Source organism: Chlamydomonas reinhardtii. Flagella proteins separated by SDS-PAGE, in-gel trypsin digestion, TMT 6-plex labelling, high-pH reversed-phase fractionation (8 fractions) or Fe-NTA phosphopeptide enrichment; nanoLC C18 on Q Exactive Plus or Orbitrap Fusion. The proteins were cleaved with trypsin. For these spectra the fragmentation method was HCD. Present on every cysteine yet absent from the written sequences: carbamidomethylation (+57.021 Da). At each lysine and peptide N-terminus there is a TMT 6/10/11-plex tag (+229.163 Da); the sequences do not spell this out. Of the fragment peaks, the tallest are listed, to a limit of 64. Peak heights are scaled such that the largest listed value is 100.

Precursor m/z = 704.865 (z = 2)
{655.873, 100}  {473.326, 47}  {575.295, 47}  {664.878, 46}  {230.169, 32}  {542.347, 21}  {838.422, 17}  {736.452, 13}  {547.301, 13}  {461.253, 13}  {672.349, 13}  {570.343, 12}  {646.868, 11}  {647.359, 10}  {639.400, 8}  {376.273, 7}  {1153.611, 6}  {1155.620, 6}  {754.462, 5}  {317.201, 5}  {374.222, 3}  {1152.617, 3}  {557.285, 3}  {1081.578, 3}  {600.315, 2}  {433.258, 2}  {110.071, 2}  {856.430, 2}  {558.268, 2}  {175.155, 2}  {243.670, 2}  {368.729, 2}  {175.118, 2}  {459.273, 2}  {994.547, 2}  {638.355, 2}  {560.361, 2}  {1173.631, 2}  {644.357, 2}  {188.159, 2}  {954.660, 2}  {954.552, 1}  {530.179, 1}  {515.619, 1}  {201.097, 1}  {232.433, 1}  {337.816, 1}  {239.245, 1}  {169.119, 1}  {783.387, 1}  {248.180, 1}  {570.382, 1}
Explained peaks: 655.87 prec-H3PO4 2+ | 473.33 y2 | 575.30 b4 | 230.17 cleaved tag | 542.35 y3-H3PO4 | 838.42 b7-H3PO4 | 736.45 y5-H3PO4 | 547.30 a4 | 461.25 b3 | 672.35 b5 | 639.40 y4-H3PO4 | 376.27 y1 | 317.20 b1 | 374.22 b2 | 557.29 b4-H2O | 433.26 a3 | 558.27 b4-NH3 | 368.73 y5-H3PO4 2+ | 994.55 y8-H3PO4 | 644.36 a5
Ranking: {"SGSNPPS[Phospho]PK": 0.99}
Mods: phosphorylation on S7
Chemical formula: C52[13C]8H100N13[15N]2O21P
Calculated mass: 1407.7165 Da
Backbone bonds with an ion: 7 of 8
From protein: Kinesin motor domain-containing protein (CHLRE_19g750197v5, A0A2K3CNE1)
Species: Chlamydomonas reinhardtii
Observed mass: 1407.715 Da
Residues whose order the peaks leave open: P6-S7